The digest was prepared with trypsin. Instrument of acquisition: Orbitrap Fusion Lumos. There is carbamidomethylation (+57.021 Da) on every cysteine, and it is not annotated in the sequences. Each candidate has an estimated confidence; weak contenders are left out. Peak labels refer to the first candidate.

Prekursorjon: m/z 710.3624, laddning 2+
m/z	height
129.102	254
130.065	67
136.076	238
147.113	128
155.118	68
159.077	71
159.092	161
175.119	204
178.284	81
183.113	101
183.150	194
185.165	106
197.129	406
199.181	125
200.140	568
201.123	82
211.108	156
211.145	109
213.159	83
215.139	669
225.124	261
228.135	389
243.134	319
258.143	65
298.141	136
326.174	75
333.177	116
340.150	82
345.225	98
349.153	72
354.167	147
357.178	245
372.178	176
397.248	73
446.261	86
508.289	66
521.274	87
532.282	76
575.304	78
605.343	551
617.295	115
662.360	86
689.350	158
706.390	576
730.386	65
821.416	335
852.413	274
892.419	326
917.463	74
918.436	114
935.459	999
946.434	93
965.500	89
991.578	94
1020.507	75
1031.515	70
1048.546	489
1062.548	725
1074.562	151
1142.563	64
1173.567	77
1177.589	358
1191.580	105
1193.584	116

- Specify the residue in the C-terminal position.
  Arginine, i.e. R.

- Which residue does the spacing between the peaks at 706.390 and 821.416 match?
  For a gap of 115.026, the match is aspartate (D), with residue mass 115.027.

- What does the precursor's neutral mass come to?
  1418.710 Da, from (m/z − 1.00728) × 2.

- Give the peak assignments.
  y1 175.119; y3 345.225; y4 508.289; y5 605.343; y6 706.390; y7 821.416; y8 935.459; y9 1048.546; y10 1177.589; b2 243.134; b3 372.178; y8-NH3 918.436; y9-NH3 1031.515; b2-H2O 225.124; b3-H2O 354.167; a2 215.139; internal IN-CO 200.140; internal IN 228.135; internal EIN 357.178; immonium Y 136.076

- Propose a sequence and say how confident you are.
  ELEINDTPYGLR
Match confidence: 99%

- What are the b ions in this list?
  b2 and b3.